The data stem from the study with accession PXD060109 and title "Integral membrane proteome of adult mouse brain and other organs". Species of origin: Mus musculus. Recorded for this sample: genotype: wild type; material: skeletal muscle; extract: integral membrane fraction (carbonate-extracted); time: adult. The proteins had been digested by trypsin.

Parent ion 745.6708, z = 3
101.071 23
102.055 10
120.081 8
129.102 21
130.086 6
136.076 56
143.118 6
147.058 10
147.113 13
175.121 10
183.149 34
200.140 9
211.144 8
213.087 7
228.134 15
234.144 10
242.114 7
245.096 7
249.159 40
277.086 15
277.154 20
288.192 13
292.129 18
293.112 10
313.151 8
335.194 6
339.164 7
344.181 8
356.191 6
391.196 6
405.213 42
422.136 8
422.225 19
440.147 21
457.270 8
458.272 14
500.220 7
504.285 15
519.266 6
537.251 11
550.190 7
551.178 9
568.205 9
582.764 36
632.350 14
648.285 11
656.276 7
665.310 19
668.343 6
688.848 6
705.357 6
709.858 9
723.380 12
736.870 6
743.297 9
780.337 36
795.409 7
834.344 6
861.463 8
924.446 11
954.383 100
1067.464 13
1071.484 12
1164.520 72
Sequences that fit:
* LYQVQYEM(+15.99)PLC(+71.04)DQDSTSK 90%
Elemental formula: C95H147N23O35S2; Theoretical neutral mass: 2233.9871 Da; Error: +1.5 ppm; Intensity explained: 79%; Cleavages seen: 15 of 17; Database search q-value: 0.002; Protein: Synaptophysin-like protein 2 (Sypl2, O89104); Organism: Mus musculus; Neutral mass: 2233.991 Da; Order not fixed by the main ion series: L1-Y2, Q5-Y6
Labelled peaks: 101.071 [Q immonium]; 102.055 [E immonium]; 129.102 [y1-H2O]; 130.086 [y1-NH3]; 136.076 [Y immonium]; 147.113 [y1]; 183.149 [PL-CO internal]; 200.140 [QV-CO internal]; 211.144 [PL internal]; 228.134 [QV internal]; 234.144 [y2]; 245.096 [M(+15.99)P internal]; 249.159 [a2]; 277.086 [EM(+15.99) internal]; 277.154 [b2]; 292.129 [YQ internal]; 293.112 [YE internal]; 335.194 [y3]; 356.191 [QVQ internal]; 391.196 [YQV internal]; 405.213 [b3]; 422.136 [YEM(+15.99)-H2O internal]; 422.225 [y4]; 440.147 [YEM(+15.99) internal]; 500.220 [PLC(+71.04)D internal]; 504.285 [b4]; 537.251 [y5]; 568.205 [QYEM(+15.99) internal]; 582.764 [y10++]; 648.285 [y6-NH3]; 656.276 [y11++]; 665.310 [y6]; 780.337 [y7]; 795.409 [b6]; 924.446 [b7]; 954.383 [y8]; 1067.464 [y9]; 1071.484 [b8]; 1164.520 [y10]